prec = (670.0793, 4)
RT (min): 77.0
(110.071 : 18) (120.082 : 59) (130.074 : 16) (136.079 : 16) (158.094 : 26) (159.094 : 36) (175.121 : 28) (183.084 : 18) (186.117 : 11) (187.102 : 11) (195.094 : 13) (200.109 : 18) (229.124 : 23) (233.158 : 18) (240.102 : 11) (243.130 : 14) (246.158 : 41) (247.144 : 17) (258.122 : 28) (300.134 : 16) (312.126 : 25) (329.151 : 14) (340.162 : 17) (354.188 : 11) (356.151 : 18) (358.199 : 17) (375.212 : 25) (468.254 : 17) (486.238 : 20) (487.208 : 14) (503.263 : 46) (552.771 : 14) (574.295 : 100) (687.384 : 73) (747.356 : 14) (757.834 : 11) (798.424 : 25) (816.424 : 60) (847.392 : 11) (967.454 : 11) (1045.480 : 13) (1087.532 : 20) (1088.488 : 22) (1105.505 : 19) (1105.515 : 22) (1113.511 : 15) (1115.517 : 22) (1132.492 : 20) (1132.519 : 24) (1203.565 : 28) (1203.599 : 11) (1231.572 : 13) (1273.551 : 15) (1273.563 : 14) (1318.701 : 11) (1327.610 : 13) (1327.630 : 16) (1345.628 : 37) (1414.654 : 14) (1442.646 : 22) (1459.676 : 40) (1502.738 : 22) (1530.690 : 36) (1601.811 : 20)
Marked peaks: 175.121 = y1 +R, 246.158 = y2 +A, 503.263 = y4 +QE, 574.295 = y5 +A, 687.384 = y6 +I, 816.424 = y7 +E, 258.122 = b2 +WA, 1132.492 = b9, 1231.572 = b10 +V, 1345.628 = b11 +N, 1459.676 = b12 +N, 1530.690 = b13 +A, 158.094 = y1-NH3, 486.238 = y4-NH3, 243.130 = y4-H2O(2+), 798.424 = y7-H2O, 1327.610 = b11-H2O, 1442.646 = b12-NH3, 300.134 = NNA internal, 110.071 = imm H, 120.082 = imm F, 159.094 = imm W
Peptide: WADFDRFGHVNNAAFIEIAQEAR (very strong, 99%)
PTMs: none
Formula: C121H173N35O35
Source protein: Predicted thioesterase (Cgl2451, Q8NMW3)
Protein positions: 23-45
Species: Corynebacterium glutamicum
Residues the ladder does not order: W1-A2, D3-H9, A14-I16, Q20-E21

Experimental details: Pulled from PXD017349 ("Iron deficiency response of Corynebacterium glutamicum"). The sample comes from Corynebacterium glutamicum ATCC 13032. Digested with trypsin. Source instrument: TripleTOF 6600.